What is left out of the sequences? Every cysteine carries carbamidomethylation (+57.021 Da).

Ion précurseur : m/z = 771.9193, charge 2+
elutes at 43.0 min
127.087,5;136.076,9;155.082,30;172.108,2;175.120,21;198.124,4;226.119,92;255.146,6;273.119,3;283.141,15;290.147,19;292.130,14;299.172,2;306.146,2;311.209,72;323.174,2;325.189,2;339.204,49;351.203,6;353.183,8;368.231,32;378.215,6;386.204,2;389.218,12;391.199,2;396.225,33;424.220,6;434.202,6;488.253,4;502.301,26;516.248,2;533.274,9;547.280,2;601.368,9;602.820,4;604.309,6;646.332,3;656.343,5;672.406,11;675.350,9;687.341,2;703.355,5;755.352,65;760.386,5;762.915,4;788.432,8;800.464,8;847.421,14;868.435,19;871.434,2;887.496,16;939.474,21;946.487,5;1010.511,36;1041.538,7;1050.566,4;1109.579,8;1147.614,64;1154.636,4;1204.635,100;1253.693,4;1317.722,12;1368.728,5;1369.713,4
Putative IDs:
#1 PGAIGPYSQAVLVDR - confident, 99%
Calculated mass: 1541.8202 Da; Error: +2.5 ppm; Bond coverage: 13 of 14; Protein's organism: Homo sapiens; Order not fixed by the main ion series: P1-G2
Fragment matches: 1204.635 y11+, 226.119 b3+, 311.209 a4+, 1147.614 y10+, 339.204 b4+, 396.225 b5+, 368.231 a5+, 155.082 b2+, 502.301 y4+, 175.120 y1+, 290.147 y2+, 887.496 y8+, 389.218 y3+, 1317.722 y12+, 672.406 y6+, 136.076 immonium Y, 601.368 y5+, 800.464 y7+, 1041.538 b11+, 378.215 b5-H2O+, 127.087 a2+, 1368.728 b14+, 656.343 b7+, 198.124 a3+, 1050.566 y9+, 1253.693 b13+, 762.915 precursor-H2O++, 602.820 y11++, 273.119 y2-NH3+, 299.172 QAV internal, 871.434 b9+, 386.204 SQAV internal

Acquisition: The sample originates from Homo sapiens. Dissociation method: HCD.